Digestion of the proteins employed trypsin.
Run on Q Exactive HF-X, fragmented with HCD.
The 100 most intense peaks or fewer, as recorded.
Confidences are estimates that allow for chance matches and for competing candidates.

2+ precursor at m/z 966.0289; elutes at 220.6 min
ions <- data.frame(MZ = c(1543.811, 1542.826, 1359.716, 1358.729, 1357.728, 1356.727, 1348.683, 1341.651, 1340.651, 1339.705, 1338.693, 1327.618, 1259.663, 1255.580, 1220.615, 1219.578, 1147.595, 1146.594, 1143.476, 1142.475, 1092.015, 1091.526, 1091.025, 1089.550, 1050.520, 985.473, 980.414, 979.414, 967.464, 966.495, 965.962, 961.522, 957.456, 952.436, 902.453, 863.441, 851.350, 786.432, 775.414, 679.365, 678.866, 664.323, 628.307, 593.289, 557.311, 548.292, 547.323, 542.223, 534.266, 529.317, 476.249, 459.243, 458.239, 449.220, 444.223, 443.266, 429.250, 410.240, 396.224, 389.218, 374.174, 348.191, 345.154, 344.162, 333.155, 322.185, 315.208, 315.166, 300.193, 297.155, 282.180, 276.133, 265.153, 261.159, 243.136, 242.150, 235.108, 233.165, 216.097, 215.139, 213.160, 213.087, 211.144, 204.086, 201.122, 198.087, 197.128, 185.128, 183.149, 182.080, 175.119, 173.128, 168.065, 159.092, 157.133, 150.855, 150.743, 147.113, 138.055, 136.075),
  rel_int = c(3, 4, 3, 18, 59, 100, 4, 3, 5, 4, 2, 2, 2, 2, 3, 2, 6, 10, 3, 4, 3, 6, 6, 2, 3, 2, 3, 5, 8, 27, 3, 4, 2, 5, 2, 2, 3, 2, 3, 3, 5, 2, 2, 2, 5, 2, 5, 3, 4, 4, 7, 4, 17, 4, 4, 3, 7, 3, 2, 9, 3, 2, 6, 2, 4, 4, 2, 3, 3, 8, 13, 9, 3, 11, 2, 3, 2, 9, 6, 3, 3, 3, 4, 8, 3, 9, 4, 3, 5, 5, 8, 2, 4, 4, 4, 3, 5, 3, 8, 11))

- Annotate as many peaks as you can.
  y1 = 175.12, y3 = 449.22, y4 = 548.29, y6 = 775.41, y8 = 961.52, y10 = 1146.59, y11 = 1259.66, y12 = 1356.73, y12 2+ = 678.87, y14 = 1542.83, b2 = 261.16, b3 = 389.22, b4 = 476.25, y12-NH3 = 1339.71, b4-H2O = 458.24, b5-H2O = 557.31, a2 = 233.17, internal PI-CO = 183.15, internal VP = 197.13, internal QS-H2O = 198.09, internal PI = 211.14, internal LV = 213.16, internal QS = 216.10, internal FQ = 276.13, internal QSV-H2O = 297.16, internal QSV = 315.17, internal VLC[Carboxymethyl] = 374.17, internal PIGQ = 396.22, b4-H2O isotope = 459.24, y12 2+ isotope = 679.37, y10 isotope = 1147.60, y12 isotope = 1357.73, y12 2nd isotope = 1358.73

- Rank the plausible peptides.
  LFQSVPIGQSVNLVLC[Carboxymethyl]R
Assignment confidence: very strong

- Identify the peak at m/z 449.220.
  Assignment for m/z 449.220: y3, i.e. the last 3 residues (LCR), charge 1+.

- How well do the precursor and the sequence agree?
  Taking 966.0246 as the calculated m/z, the error equals +4.5 ppm.

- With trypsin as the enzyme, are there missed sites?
  Missed cleavages: none.

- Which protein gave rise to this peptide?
  Membrane-associated guanylate kinase, WW and PDZ domain-containing protein 2 (Magi2, Q9WVQ1, Mus musculus), residues 491 to 507 (shared; other genes: 2).